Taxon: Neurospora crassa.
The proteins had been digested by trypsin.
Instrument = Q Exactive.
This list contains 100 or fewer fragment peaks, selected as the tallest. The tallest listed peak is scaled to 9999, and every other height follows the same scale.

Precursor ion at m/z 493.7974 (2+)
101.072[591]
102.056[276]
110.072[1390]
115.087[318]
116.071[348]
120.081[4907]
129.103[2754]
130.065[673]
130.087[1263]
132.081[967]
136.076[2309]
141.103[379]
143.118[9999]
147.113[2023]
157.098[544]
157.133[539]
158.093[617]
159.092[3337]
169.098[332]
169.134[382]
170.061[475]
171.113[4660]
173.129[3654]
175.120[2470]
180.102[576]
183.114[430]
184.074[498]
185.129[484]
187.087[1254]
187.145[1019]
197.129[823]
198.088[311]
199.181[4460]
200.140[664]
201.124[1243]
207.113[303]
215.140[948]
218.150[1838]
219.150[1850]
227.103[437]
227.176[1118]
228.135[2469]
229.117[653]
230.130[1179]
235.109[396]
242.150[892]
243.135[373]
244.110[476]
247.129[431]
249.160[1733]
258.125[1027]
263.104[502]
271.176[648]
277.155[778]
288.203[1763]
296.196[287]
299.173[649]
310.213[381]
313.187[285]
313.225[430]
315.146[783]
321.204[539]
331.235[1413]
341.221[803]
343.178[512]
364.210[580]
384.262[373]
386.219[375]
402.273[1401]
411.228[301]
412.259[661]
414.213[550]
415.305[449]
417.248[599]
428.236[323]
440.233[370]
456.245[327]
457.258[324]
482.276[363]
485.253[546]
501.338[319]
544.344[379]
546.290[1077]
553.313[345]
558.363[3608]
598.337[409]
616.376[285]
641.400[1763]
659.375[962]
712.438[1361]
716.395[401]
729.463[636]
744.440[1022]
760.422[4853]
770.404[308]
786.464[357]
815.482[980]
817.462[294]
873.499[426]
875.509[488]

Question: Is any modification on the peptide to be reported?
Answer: Nope.

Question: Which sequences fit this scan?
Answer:
1) LITLEELR (99%)

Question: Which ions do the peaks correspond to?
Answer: y1 = 175.120 | y2 = 288.203 | y3 = 417.248 | y4 = 546.290 | y5 = 659.375 | y6 = 760.422 | y7 = 873.499 | b2 = 227.176 | y1-NH3 = 158.093 | y2-NH3 = 271.176 | b3-H2O = 310.213 | a2 = 199.181 | imm E = 102.056
Looks chimeric with: GIAWGVALAK (2+), giving y1 = 147.113 | b2 = 171.113 | y2 = 218.150 | b3 = 242.150 | y3 = 331.235 | y4 = 402.273 | b5 = 485.253 | y5 = 501.338 | y6 = 558.363 | y7 = 744.440 | y8 = 815.482